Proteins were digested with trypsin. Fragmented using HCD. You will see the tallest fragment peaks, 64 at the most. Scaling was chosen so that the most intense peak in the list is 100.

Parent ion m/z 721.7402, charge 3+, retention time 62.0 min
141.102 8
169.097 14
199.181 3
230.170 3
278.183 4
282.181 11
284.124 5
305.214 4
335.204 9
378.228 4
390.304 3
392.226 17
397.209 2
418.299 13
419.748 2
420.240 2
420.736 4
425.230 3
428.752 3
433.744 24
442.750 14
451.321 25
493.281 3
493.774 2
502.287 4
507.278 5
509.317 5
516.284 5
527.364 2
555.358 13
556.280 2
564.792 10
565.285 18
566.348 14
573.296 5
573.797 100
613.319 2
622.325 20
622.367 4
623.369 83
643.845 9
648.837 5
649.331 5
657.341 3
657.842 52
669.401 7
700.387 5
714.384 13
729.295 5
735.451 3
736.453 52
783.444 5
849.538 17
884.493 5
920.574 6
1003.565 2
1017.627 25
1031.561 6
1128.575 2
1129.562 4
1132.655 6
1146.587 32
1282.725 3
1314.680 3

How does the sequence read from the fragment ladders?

A neutral mass of 2162.199 Da follows from the precursor at m/z 721.7402 with charge 3+.

Stepping through the y ions from the C-terminus, beginning from water plus a proton (19.018):
y1 451.321: +432.303 = K(+304.21)
y2 566.348: +115.027 = D
y3 623.369: +57.021 = G
y4 736.453: +113.084 = L/I
y5 849.538: +113.085 = L/I
y6 920.574: +71.036 = A
y7 1017.627: +97.053 = P
y8 1132.655: +115.028 = D
The last y ion falls 1030.55 short of MH+, which corresponds to residues left unassigned

From a start of one proton (1.007), the b ions read from the N-terminal end:
b1 418.299: +417.292 = L/I with the terminal +304.21
b2 555.358: +137.059 = H
b3 669.401: +114.043 = N
b4 783.444: +114.043 = N
b5 884.493: +101.049 = T
b6 1031.561: +147.068 = F
b7 1146.587: +115.026 = D
b9 1314.680: +168.093 = maybe A + P; order not shown

We match the spectrum to (tmtpro)-IHNNTFDPALIGDK(tmtpro), calculated mass 2162.198 Da. The steps do not tell L from I, so the letters chosen there are not shown by the ladders.

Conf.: confident
Peaks accounted for:
PA-CO internal: 141.102
PA internal: 169.097
b2++: 278.183
PAL internal: 282.181
DPA internal: 284.124
tag ion: 305.214
b3++: 335.204
a1+: 390.304
b4++: 392.226
DPAL internal: 397.209
b1+: 418.299
b5-H2O++: 433.744
b5++: 442.750
y1+: 451.321
b6-H2O++: 507.278
y7++: 509.317
b6++: 516.284
a2+: 527.364
b2+: 555.358
b7-H2O++: 564.792
b7-NH3++: 565.285
y2+: 566.348
b7++: 573.797
b8-H2O++: 613.319
b8++: 622.325
y3+: 623.369
b9-H2O++: 648.837
b9-NH3++: 649.331
b9++: 657.842
b3+: 669.401
b10++: 714.384
y4+: 736.453
b4+: 783.444
y5+: 849.538
b5+: 884.493
y6+: 920.574
a6+: 1003.565
y7+: 1017.627
b6+: 1031.561
b7-H2O+: 1128.575
b7-NH3+: 1129.562
y8+: 1132.655
b7+: 1146.587
b9+: 1314.680